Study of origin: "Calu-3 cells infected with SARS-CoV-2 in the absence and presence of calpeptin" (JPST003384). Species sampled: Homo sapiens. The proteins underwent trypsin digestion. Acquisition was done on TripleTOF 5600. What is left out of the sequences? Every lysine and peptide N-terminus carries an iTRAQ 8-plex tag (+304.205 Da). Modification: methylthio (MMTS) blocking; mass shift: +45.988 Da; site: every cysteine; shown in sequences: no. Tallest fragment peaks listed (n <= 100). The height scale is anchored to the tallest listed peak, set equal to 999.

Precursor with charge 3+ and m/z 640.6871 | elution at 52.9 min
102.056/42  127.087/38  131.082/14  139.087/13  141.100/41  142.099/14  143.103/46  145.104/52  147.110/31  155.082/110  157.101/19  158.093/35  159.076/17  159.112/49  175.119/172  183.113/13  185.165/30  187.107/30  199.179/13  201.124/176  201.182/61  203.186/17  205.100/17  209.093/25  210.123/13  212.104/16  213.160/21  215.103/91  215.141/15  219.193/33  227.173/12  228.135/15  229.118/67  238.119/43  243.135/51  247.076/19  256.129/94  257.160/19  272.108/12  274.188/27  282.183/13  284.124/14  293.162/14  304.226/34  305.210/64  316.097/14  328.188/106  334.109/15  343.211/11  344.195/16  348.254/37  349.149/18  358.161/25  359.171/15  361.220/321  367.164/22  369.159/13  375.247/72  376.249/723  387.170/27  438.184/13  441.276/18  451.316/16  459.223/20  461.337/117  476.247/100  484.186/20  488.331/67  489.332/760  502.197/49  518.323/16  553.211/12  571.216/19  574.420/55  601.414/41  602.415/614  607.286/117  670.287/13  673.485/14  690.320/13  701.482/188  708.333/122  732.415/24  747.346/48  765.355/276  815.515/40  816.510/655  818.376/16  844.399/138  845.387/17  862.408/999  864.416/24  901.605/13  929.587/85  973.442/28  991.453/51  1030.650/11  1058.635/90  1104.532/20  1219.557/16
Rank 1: AILVDLEPGTMDSVR (high, 99%)
Calculated monoisotopic mass: 1919.0341 Da
Precursor error: +2.8 ppm
Cleavages seen: 14 of 14
Order taken from the database: none
Labelled peaks: E immonium at 102.056 | PG-CO internal at 127.087 | GT-CO internal at 131.082 | PG internal at 155.082 | y1-NH3 at 158.093 | GT internal at 159.076 | SV-CO internal at 159.112 | y1 at 175.119 | LV-CO internal at 185.165 | SV internal at 187.107 | IL-CO internal at 199.179 | DL-CO internal at 201.124 | LV internal at 213.160 | VD internal at 215.103 | IL internal at 227.173 | DL internal at 229.118 | PGT-H2O internal at 238.119 | LE internal at 243.135 | MD internal at 247.076 | PGT internal at 256.129 | y2-NH3 at 257.160 | y2 at 274.188 | EPG internal at 284.124 | intact tag at 305.210 | MDS-H2O internal at 316.097 | LVD internal at 328.188 | MDS internal at 334.109 | y3-H2O at 343.211 | y3-NH3 at 344.195 | a1 at 348.254 | DLE internal at 358.161 | y3 at 361.220 | b1 at 376.249 | PGTM internal at 387.170 | y4-NH3 at 459.223 | a2 at 461.337 | y4 at 476.247 | b2 at 489.332 | PGTMD internal at 502.197 | a3 at 574.420 | b3 at 602.415 | y5 at 607.286 | a4 at 673.485 | y6-H2O at 690.320 | b4 at 701.482 | y6 at 708.333 | y7-H2O at 747.346 | y7 at 765.355 | b5 at 816.510 | y8-H2O at 844.399 | y8-NH3 at 845.387 | y8 at 862.408 | a6 at 901.605 | b6 at 929.587 | y9-H2O at 973.442 | y9 at 991.453 | b7 at 1058.635 | y10 at 1104.532 | y11 at 1219.557